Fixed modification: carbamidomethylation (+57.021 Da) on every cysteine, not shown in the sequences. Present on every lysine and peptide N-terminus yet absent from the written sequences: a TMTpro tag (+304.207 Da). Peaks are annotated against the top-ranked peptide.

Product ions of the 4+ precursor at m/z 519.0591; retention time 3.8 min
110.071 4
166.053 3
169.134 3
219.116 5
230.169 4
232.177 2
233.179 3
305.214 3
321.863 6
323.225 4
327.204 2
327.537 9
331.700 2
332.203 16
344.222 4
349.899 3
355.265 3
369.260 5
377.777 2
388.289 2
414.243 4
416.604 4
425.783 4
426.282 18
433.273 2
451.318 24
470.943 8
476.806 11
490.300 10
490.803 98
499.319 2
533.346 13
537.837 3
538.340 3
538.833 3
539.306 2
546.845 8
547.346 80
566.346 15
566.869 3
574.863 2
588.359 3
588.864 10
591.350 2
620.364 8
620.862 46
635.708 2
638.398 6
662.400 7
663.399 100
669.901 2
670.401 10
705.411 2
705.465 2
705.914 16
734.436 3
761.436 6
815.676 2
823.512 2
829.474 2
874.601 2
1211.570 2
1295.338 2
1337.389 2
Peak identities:
  451.318 y1+
  566.346 y2+
  663.399 y3+
  332.203 y3++
  734.436 y4+
  369.260 b1++
  426.282 b2++
  490.803 b3++
  547.346 b4++
  620.862 b5++
  670.401 b6++
  705.914 b7++
  538.340 b4-H2O++
  538.833 b4-NH3++
  305.214 whole tag
Candidates, best first:
#1 KNEIM(ox)VAPDK (confidence 0.99)
Modifications: oxidation on M5
Calculated monoisotopic mass: 2072.2121 Da
Precursor mass error: -2.3 ppm
Intensity explained: 68%
Protein match: Dynein light chain roadblock-type 1 (DYNLRB1, Q9NP97)
Location: 75-84
Taxon: Homo sapiens
Residues whose order the peaks leave open: none

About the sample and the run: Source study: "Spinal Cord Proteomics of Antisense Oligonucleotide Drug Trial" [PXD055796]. Sample: Homo sapiens. Sample conditions: run type: fraction series; material: spinal cord tissue; extract: high-pH reversed-phase peptide fraction; fraction: 05. The digesting enzyme was trypsin. Instrument and fragmentation method: Orbitrap Astral, HCD.